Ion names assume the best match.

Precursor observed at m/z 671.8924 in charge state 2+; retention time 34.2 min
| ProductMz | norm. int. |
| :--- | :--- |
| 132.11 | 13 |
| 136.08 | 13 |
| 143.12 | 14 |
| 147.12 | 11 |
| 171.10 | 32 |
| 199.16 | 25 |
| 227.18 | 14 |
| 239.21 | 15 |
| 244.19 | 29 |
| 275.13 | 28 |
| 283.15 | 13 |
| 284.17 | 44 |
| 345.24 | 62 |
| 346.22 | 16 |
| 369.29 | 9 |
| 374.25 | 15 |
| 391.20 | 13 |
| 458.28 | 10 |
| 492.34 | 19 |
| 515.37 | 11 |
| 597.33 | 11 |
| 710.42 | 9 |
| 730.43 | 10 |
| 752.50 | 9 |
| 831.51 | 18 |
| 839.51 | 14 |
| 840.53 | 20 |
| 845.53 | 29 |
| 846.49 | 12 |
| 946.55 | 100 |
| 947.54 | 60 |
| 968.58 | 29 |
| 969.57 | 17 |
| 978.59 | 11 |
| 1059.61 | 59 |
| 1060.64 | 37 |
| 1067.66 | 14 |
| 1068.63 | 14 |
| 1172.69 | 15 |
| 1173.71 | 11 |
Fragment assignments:
m/z 147.12: y1 +K
m/z 244.19: y2 +P
m/z 345.24: y3 +T
m/z 458.28: y4 +I
m/z 845.53: y7 +SNW
m/z 946.55: y8 +T
m/z 1059.61: y9 +I
m/z 1172.69: y10 +I
m/z 171.10: b2 +VA
m/z 284.17: b3 +I
m/z 227.18: y2-NH3
m/z 143.12: a2
m/z 369.29: a4
m/z 846.49: y7 M+1
m/z 947.54: y8 M+1
m/z 1060.64: y9 M+1
m/z 1173.71: y10 M+1
Best match: VAIITSNWITPK (prob. 99%)
Calculated mass: 1341.7656 Da
Mass error: +3.4 ppm
Intensity explained: 60%
Bond coverage: 8 of 11
Protein: Oxidoreductase domain protein (Nmar_0247, A9A315)
Protein's organism: Nitrosopumilus maritimus
Residues whose order the peaks leave open: V1-A2, S6-W8

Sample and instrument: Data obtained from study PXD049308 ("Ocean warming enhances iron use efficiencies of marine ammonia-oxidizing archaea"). The sample was taken from Nitrosopumilus maritimus SCM1. Experimental condition: strain: SCM1; material: whole cells; medium: trace metal clean medium with 1 mM ammonia. The enzyme used for digestion was trypsin. What were the spectra measured on? Orbitrap Fusion. MS2 resolution: low (0.5 m/z tolerance).